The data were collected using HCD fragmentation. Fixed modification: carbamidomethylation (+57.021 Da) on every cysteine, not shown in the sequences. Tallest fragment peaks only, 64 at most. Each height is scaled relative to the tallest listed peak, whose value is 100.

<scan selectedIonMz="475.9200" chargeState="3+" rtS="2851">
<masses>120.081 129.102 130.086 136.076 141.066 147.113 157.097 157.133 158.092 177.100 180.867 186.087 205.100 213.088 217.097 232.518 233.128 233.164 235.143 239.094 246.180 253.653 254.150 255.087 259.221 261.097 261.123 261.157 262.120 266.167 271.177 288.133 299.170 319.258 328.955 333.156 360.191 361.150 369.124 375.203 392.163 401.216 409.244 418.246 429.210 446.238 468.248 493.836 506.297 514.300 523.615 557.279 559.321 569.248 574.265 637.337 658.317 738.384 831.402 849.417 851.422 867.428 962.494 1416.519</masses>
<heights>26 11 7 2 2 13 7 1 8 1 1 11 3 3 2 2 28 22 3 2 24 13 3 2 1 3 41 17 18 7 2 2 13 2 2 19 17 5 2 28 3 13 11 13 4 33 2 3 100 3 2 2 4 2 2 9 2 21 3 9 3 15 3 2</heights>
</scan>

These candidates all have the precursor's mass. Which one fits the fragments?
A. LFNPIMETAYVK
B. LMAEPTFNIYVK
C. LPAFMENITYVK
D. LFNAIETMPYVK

The answer is D, LFNAIETMPYVK.

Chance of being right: 99%
What each peak is: 147.113 = y1, 246.180 = y2, 409.244 = y3, 506.297 = y4, 253.653 = y4++, 637.337 = y5, 738.384 = y6, 867.428 = y7, 261.157 = b2, 375.203 = b3, 446.238 = b4, 559.321 = b5, 129.102 = y1-H2O, 130.086 = y1-NH3, 849.417 = y7-H2O, 962.494 = y8-H2O, 429.210 = b4-NH3, 233.164 = a2, 418.246 = a4, 158.092 = internal NA-CO, 186.087 = internal NA, 233.128 = internal PY-CO, 261.123 = internal PY, 262.120 = internal FN, 299.170 = internal NAI, 333.156 = internal FNA, 360.191 = internal PYV, 392.163 = internal MPY, 120.081 = imm(F), 136.076 = imm(Y)